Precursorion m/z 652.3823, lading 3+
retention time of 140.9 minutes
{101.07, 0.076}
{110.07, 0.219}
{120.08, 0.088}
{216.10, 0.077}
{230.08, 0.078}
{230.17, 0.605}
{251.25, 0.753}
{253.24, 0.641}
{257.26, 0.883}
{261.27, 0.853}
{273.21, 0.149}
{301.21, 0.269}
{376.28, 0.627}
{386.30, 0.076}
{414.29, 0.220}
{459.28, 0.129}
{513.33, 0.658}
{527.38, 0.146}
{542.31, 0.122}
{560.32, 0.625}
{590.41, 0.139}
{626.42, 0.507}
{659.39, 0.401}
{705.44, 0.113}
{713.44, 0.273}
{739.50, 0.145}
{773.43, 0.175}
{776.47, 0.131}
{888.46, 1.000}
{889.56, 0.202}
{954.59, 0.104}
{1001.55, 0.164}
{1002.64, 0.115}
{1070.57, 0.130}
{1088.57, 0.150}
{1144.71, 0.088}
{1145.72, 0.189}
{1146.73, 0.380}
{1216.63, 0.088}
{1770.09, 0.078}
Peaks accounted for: 888.46 (b7), 513.33 (y2), 376.28 (y1), 560.32 (b4), 230.17 (whole tag), 626.42 (y3), 659.39 (b5), 301.21 (b1), 110.07 (immonium H), 773.43 (b6), 1001.55 (b8), 1088.57 (b9), 273.21 (a1), 739.50 (y4), 1070.57 (b9-18), 459.28 (b3), 542.31 (b4-18), 954.59 (y6), 1216.63 (b10), 230.08 (int ND), 216.10 (int SQ), 101.07 (immonium Q)
Rank 1: [TMT6plex]-AASTVNDLSQILHK[TMT6plex]
Confidence in the match: confident, 99%
Chemical formula: C80[13C]8H149N21[15N]2O26 | Precursor error: -0.1 ppm | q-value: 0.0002 | Protein match: Uncharacterized protein (MGAL_10B021549, A0A8B6HT71) | Position in protein: 43-56

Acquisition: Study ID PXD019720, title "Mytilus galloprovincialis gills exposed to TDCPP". Biological source: Mytilus galloprovincialis. Peptides were produced with trypsin as the protease. The mass spectrometer used for acquisition was LTQ Orbitrap Elite.